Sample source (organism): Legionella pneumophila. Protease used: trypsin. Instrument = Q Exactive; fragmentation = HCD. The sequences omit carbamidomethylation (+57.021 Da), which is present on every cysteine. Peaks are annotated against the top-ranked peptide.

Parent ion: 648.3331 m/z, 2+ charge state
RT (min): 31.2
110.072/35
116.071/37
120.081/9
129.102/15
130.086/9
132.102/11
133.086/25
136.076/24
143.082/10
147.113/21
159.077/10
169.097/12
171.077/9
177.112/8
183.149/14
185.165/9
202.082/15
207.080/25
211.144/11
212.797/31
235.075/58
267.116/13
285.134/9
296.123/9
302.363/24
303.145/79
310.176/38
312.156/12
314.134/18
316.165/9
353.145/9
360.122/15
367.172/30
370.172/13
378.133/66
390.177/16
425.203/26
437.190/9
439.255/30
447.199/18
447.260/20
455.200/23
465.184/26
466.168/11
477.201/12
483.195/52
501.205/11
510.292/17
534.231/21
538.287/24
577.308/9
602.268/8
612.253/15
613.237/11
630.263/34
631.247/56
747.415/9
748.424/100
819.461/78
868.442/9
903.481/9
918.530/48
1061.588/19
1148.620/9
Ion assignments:
m/z 147.113: y1 +K
m/z 310.176: y2 +Y
m/z 425.203: y3 +D
m/z 538.287: y4 +I
m/z 748.424: y6 +PI
m/z 819.461: y7 +A
m/z 918.530: y8 +V
m/z 1061.588: y9 +E(me)
m/z 1148.620: y10 +S
m/z 235.075: b2 +M(ox)S
m/z 378.133: b3 +E(me)
m/z 477.201: b4 +V
m/z 129.102: y1-H2O
m/z 130.086: y1-NH3
m/z 171.077: b2-CH4SO
m/z 314.134: b3-CH4SO
m/z 360.122: b3-H2O
m/z 207.080: a2
m/z 439.255: internal-PIID
m/z 136.076: imm Y
Top candidate: M(ox)SE(me)VAPIIDYK, probability 90%
Molecular formula: C58H94N12O19S
Intensity explained: 44%
Bond coverage: 9 of 10
Neutral mass: 1294.652 Da